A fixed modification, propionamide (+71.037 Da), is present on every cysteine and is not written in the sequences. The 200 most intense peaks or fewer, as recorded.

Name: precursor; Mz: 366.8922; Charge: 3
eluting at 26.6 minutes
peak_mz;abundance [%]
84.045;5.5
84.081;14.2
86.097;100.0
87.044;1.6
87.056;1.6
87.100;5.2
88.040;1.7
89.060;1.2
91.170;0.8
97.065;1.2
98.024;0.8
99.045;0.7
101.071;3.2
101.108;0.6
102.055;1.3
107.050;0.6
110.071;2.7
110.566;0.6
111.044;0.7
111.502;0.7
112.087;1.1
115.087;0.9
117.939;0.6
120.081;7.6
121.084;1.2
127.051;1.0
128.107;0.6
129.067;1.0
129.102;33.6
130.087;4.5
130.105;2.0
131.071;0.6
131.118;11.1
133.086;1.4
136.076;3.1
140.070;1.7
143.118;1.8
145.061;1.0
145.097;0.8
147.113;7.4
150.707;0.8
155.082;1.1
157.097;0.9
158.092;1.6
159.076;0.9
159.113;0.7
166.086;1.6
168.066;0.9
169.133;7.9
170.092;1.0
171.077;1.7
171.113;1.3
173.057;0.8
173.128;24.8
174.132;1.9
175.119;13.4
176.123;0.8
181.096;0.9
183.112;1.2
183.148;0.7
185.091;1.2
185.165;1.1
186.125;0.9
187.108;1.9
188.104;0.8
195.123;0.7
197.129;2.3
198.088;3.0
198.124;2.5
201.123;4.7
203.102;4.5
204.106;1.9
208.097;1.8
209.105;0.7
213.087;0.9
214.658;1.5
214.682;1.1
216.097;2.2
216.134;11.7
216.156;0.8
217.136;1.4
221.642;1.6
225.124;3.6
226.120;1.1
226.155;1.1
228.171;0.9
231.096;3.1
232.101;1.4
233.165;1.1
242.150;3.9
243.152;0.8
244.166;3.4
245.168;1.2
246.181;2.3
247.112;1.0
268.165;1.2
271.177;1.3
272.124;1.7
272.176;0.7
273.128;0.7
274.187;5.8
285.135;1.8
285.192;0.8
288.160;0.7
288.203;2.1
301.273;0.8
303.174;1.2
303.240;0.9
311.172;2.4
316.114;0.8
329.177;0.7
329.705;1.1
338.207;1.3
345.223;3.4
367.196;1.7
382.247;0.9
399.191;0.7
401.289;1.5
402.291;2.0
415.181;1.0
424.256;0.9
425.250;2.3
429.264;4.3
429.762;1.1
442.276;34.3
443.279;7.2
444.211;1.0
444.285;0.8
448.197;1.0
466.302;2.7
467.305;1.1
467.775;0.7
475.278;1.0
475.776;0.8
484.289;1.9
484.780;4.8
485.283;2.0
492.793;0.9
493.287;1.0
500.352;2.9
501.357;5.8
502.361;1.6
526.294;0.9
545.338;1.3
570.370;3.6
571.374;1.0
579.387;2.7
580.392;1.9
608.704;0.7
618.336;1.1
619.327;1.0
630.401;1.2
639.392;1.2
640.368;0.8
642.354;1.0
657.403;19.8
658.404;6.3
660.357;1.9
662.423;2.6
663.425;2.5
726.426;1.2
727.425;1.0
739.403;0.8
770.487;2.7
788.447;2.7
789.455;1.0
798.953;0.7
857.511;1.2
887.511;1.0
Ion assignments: 175.119 -> y1, 288.203 -> y2, 345.223 -> y3, 442.276 -> y4, 221.642 -> y4++, 570.370 -> y5, 770.487 -> y7, 857.511 -> y8, 429.264 -> y8++, 493.287 -> y9++, 242.150 -> b2, 158.092 -> y1-NH3, 271.177 -> y2-NH3, 425.250 -> y4-NH3, 484.289 -> y9-H2O++, 484.780 -> y9-NH3++, 225.124 -> b2-NH3, 311.172 -> b3-H2O, 424.256 -> b4-H2O, 640.368 -> b6-NH3, 143.118 -> internal GL-CO, 155.082 -> internal PG, 171.113 -> internal GL, 173.128 -> internal SI-CO, 183.112 -> internal SI-H2O, 188.104 -> internal QS-CO, 198.088 -> internal QS-H2O, 198.124 -> internal SK-H2O, 201.123 -> internal SI, 216.097 -> internal QS, 216.134 -> internal SK, 226.155 -> internal KP, 268.165 -> internal PGL, 84.045 -> immonium Q-NH3, 84.081 -> immonium K-NH3, 86.097 -> immonium L/I, 101.071 -> immonium Q, 101.108 -> immonium K, 112.087 -> immonium R-NH3, 87.100 -> immonium L/I isotope, 174.132 -> internal SI-CO isotope, 176.123 -> y1 isotope, 217.136 -> internal SK isotope, 243.152 -> b2 isotope, 429.762 -> y8++ isotope, 443.279 -> y4 isotope, 444.285 -> y4 2nd isotope, 485.283 -> y9-NH3++ isotope, 571.374 -> y5 isotope
Proposed peptide: IQSISKPGLR
Confidence in the match: firm
PTMs: none | Intensity explained: 54% | Bond coverage: 8 of 9 | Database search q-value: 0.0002 | Neutral mass: 1097.655 Da

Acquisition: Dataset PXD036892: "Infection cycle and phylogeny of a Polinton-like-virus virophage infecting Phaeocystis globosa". Sample conditions: method: Q Exactive HF. Proteins were proteolysed with trypsin. Fragmented using HCD.